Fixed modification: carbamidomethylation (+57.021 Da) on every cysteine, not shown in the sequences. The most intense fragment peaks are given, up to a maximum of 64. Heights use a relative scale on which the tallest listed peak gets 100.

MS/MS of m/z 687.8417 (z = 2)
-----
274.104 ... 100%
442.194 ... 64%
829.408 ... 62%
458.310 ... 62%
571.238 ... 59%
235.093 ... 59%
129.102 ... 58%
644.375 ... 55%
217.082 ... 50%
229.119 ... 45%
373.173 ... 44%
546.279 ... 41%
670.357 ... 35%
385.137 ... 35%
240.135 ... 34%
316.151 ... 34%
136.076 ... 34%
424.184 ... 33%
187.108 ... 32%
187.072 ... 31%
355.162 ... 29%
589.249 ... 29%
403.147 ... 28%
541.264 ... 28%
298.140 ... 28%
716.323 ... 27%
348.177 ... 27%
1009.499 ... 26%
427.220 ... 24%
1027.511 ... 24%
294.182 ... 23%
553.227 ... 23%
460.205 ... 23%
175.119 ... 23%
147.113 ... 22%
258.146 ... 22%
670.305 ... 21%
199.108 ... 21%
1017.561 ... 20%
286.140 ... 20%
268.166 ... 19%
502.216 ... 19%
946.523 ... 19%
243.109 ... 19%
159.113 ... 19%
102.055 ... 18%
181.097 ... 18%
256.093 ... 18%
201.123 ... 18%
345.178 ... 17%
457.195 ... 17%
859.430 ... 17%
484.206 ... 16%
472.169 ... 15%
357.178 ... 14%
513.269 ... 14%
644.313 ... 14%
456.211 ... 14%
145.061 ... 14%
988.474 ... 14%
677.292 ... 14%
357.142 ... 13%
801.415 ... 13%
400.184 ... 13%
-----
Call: NQDKTEIPTIN(deam)T [firm]
Modifications: deamidation on N11
Monoisotopic mass: 1373.6674 Da
Explained intensity: 22%
Observed mass: 1373.669 Da
Marked peaks:
102.055 y_1-H2O
217.082 y_2-H2O
235.093 y_2
243.109 b_2
345.178 internal DKT
348.177 y_3
427.220 internal PTIN(deam)
546.279 y_5
716.323 b_6
801.415 a_7
829.408 b_7
1009.499 b_9-H2O
1027.511 b_9

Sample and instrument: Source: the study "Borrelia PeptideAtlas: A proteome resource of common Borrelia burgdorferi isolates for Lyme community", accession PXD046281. The biological source of the sample is Borreliella burgdorferi.